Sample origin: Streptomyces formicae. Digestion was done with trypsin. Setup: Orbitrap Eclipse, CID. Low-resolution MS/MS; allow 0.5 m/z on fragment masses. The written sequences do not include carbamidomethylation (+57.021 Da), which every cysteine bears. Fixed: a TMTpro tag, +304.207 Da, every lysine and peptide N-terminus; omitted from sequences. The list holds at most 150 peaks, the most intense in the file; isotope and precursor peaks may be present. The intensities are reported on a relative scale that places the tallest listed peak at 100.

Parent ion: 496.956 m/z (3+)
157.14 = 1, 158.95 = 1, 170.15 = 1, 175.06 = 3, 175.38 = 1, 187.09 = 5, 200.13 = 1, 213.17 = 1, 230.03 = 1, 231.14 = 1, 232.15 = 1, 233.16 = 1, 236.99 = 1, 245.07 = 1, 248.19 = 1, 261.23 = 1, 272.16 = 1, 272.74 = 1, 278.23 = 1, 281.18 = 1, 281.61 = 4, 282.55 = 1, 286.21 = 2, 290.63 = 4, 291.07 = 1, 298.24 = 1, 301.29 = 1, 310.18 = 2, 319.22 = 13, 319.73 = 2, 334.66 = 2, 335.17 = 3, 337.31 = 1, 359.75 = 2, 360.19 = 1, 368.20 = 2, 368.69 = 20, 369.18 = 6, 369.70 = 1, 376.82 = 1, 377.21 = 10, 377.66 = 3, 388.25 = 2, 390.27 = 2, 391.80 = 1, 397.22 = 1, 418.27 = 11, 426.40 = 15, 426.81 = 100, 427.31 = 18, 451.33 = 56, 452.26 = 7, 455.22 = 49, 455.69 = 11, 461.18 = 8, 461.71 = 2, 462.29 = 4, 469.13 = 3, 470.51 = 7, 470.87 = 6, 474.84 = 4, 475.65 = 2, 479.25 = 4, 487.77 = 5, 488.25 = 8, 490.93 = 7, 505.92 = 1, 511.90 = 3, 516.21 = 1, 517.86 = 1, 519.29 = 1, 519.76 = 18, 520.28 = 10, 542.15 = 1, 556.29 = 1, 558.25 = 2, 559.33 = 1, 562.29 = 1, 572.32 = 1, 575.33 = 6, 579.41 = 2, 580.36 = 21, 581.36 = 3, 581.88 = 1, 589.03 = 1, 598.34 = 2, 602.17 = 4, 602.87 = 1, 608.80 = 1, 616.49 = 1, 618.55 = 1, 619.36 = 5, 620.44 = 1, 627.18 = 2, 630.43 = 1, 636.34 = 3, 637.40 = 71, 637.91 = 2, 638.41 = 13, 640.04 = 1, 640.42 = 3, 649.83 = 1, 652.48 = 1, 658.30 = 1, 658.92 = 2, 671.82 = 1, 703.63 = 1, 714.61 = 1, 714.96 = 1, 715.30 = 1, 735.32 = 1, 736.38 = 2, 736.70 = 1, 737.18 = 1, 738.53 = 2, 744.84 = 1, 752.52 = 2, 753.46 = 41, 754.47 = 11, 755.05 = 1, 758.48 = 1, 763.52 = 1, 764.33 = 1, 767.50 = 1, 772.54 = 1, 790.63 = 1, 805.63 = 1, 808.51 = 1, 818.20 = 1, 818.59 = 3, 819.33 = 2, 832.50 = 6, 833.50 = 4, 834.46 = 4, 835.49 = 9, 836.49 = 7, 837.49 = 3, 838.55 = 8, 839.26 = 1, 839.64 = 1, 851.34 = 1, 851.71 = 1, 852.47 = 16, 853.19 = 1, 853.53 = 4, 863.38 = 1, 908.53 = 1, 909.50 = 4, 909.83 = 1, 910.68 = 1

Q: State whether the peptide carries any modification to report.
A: None.

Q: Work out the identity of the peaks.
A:
mz,ion
319.22,y3(2+)
368.69,y4(2+)
377.21,b4(2+)
426.81,b5(2+)
451.33,y1
452.26,y1 isotope
455.22,b6(2+)
519.76,b7(2+)
580.36,y2
581.36,y2 isotope
619.36,y3-H2O
620.44,y3-H2O isotope
637.40,y3
640.42,b3
736.38,y4
753.46,b4
754.47,b4 isotope
852.47,b5
909.50,b6

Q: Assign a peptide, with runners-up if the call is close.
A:
1. GDYLVGEK | 0.99

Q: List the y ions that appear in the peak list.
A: y1, y2, y3 and y4.

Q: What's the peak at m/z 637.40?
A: The peak at m/z 637.40 belongs to y3, i.e. the last 3 residues (GEK), charge 1+.

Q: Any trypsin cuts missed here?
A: None present.